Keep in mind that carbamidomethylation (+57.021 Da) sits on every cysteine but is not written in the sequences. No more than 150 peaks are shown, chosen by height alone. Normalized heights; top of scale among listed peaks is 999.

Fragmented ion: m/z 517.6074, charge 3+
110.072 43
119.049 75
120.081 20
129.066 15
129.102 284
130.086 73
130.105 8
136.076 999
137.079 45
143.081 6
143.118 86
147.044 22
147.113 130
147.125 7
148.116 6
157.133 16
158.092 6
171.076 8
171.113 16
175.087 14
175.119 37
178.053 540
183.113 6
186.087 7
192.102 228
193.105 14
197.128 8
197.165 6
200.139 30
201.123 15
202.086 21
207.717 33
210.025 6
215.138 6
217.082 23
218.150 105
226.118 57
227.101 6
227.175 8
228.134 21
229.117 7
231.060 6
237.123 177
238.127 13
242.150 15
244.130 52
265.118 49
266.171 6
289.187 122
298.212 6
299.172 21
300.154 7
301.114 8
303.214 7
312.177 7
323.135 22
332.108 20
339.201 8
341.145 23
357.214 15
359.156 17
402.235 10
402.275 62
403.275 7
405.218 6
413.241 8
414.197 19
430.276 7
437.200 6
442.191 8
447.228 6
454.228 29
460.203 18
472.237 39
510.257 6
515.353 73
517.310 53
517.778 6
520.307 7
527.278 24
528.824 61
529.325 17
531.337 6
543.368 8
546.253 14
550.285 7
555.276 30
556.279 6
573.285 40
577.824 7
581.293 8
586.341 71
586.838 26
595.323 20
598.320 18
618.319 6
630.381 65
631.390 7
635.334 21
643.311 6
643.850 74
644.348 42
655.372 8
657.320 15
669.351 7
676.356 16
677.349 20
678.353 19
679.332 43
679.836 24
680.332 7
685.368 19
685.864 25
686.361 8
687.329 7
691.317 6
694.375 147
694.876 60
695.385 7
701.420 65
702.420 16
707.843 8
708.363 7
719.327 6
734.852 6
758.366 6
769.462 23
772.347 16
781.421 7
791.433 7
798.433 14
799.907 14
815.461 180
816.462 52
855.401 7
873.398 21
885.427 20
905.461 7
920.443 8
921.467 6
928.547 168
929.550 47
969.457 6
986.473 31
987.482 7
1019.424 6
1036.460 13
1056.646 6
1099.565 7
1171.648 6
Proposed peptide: YTDDKLNADLLAAK
ID confidence: firm, 99%
PTMs: none | Elemental formula: C68H111N17O24 | Monoisotopic mass: 1549.7988 Da | Mass error: +1.0 ppm | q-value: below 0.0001 | Species: Amycolatopsis mediterranei | Precursor neutral mass: 1549.800 Da | Order not fixed by the main ion series: none
What each peak is:
147.113: y1+
218.150: y2+
289.187: y3+
402.275: y4+
515.353: y5+
630.381: y6+
701.420: y7+
815.461: y8+
928.547: y9+
1056.646: y10+
528.824: y10++
586.341: y11++
643.850: y12++
694.375: y13++
265.118: b2+
1036.460: b9+
129.102: y1-H2O+
130.086: y1-NH3+
200.139: y2-H2O+
201.123: y2-NH3+
798.433: y8-NH3+
520.307: y10-NH3++
577.824: y11-NH3++
635.334: y12-NH3++
685.368: y13-H2O++
685.864: y13-NH3++
719.327: b6-NH3+
1019.424: b9-NH3+
237.123: a2+
143.081: int AA
158.092: int NA-CO
186.087: int NA
217.082: int TD
227.175: int LL
228.134: int LN
229.117: int DL
231.060: int DD
244.130: int DK
298.212: int LLA
299.172: int LNA
300.154: int ADL
301.114: int NAD
332.108: int TDD
357.214: int DKL
359.156: int DDK
413.241: int ADLL
414.197: int LNAD
460.203: int TDDK
472.237: int DDKL
136.076: imm. Y
130.105: y1-H2O+ isotope
137.079: imm. Y isotope
148.116: y1+ isotope
238.127: a2+ isotope
403.275: y4+ isotope
529.325: y10++ isotope
586.838: y11++ isotope
631.390: y6+ isotope
644.348: y12++ isotope
686.361: y13-NH3++ isotope
694.876: y13++ isotope
695.385: y13++ 2nd isotope
702.420: y7+ isotope
816.462: y8+ isotope
929.550: y9+ isotope

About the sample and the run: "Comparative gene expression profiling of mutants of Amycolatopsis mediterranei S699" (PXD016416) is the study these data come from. Source organism: Amycolatopsis mediterranei S699. The sample: material: cells. The digesting enzyme was trypsin. The spectra were recorded on Q Exactive.